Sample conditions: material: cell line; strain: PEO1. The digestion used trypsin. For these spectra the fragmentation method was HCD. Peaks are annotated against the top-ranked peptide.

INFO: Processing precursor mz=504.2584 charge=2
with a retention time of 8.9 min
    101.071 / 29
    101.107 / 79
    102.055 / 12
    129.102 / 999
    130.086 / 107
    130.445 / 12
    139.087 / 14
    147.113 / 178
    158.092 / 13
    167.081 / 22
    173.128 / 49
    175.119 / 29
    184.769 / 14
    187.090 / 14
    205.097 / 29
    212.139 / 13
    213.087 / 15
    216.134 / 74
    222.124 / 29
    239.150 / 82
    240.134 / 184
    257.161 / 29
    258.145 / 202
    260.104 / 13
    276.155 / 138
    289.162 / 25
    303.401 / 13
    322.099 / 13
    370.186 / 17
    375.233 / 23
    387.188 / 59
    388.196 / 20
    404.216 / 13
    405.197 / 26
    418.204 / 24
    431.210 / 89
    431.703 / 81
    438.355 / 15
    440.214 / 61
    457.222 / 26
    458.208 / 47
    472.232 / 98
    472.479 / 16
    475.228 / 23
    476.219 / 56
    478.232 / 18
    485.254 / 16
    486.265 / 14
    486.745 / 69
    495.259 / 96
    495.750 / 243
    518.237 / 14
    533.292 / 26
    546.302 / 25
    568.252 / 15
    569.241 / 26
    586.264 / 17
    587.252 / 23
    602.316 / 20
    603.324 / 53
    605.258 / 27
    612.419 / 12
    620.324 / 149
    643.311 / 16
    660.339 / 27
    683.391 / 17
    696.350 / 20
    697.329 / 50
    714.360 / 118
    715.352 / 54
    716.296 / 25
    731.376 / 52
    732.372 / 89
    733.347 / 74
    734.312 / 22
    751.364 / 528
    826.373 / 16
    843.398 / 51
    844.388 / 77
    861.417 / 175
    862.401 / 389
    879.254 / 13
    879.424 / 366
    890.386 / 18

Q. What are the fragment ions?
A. y1 (147.113), y2 (276.155), y3 (405.197), y4 (533.292), y5 (620.324), y6 (751.364), y7 (879.424), y7 2+ (440.214), b2 (257.161), b3 (388.196), b4 (475.228), b5 (603.324), b6 (732.372), b7 (861.417), b7 2+ (431.210), y1-H2O (129.102), y1-NH3 (130.086), y2-H2O (258.145), y3-H2O (387.188), y5-H2O (602.316), y6-H2O (733.347), y7-NH3 (862.401), y7-NH3 2+ (431.703), b2-H2O (239.150), b2-NH3 (240.134), b3-H2O (370.186), b4-H2O (457.222), b4-NH3 (458.208), b6-H2O (714.360), b7-H2O (843.398), b7-NH3 (844.388), a1 (101.107), p-H2O 2+ (495.259), p-NH3 2+ (495.750), int(SK) (216.134), int(QM) (260.104), int(MSKE) (476.219), Q immonium (101.071), E immonium (102.055)

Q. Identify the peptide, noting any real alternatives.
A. KQMSKEEK (0.90)

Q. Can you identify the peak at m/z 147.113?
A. The signal at m/z 147.113 is annotated y1: the last residue (K), charge 1+.

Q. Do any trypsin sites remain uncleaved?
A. 2 skipped, after K1 and K5.

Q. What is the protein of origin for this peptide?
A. DNA topoisomerase 1 (TOP1, P11387), residues 317 to 324.